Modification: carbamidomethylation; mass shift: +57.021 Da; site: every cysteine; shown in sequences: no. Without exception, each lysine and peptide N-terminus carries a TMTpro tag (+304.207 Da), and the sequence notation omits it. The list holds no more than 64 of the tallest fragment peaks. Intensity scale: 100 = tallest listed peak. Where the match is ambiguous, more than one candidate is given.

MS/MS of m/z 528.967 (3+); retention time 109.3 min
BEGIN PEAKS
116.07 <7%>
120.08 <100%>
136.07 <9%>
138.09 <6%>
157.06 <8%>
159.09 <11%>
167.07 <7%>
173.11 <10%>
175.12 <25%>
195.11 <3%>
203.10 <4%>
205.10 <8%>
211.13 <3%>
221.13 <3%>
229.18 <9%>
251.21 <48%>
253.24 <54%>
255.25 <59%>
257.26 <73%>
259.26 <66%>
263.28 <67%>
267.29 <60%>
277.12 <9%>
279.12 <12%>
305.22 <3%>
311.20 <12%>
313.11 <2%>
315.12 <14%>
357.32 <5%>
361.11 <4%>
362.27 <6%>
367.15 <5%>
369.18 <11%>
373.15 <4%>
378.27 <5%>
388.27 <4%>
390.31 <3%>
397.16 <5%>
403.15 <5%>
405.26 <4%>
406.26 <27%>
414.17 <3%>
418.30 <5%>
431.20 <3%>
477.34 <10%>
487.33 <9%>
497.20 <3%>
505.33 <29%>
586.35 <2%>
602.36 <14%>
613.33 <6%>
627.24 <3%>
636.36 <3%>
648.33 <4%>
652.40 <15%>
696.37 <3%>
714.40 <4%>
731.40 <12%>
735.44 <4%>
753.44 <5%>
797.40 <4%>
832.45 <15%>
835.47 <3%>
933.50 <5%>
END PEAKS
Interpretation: TVFTTENSILR
Reliability: 99%
Alternatives: none in contention
Modified residues: only the fixed ones; Chemical formula: C64[13C]7H118N16[15N]2O22; Intensity explained: 28%; Cleavages seen: 7 of 10; Precursor neutral mass: 1583.879 Da
Assignments: [(120.08, "imm. F"), (175.12, "y1"), (305.22, "intact tag"), (378.27, "a1"), (406.26, "b1"), (477.34, "a2"), (505.33, "b2"), (602.36, "y5"), (652.40, "b3"), (731.40, "y6"), (735.44, "b4-H2O"), (832.45, "y7"), (933.50, "y8")]

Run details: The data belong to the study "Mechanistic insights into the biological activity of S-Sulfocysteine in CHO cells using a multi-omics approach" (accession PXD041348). The sample is from Cricetulus griseus. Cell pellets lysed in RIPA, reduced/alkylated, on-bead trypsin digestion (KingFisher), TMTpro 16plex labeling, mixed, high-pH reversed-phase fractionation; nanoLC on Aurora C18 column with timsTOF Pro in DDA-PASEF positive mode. The sample: run type: fraction series; strain: CHO-K1 GS; material: cells; extract: tryptic peptides, high pH reversed-phase fraction; fraction: fraction 3. Enzyme: trypsin. The instrument used was timsTOF Pro.